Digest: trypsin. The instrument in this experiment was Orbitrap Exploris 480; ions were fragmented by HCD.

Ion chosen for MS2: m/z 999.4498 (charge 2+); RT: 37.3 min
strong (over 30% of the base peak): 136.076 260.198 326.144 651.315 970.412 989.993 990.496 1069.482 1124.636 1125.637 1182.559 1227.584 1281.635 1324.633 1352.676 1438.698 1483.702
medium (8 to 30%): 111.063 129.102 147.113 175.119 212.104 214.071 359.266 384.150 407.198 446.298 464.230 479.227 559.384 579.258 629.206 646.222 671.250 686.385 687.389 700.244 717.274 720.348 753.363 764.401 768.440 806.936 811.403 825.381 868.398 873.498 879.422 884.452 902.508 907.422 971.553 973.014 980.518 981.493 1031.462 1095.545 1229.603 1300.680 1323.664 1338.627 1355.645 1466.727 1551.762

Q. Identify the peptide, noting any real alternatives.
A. SDEENAAVLVNNYDWMK (0.99)

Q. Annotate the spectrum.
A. 1182.559 = y9; 1069.482 = y8; 1281.635 = y10; 970.412 = y7; 1352.676 = y11; 136.076 = imm(Y); 129.102 = y1-H2O; 147.113 = y1; 825.381 = y14-NH3^2; 717.274 = b7; 700.244 = b7-NH3; 629.206 = b6-NH3; 646.222 = b6; 464.230 = y3; 579.258 = y4

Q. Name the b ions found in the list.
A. b6 and b7.

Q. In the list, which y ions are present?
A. y1, y3, y4, y7, y8, y9, y10 and y11.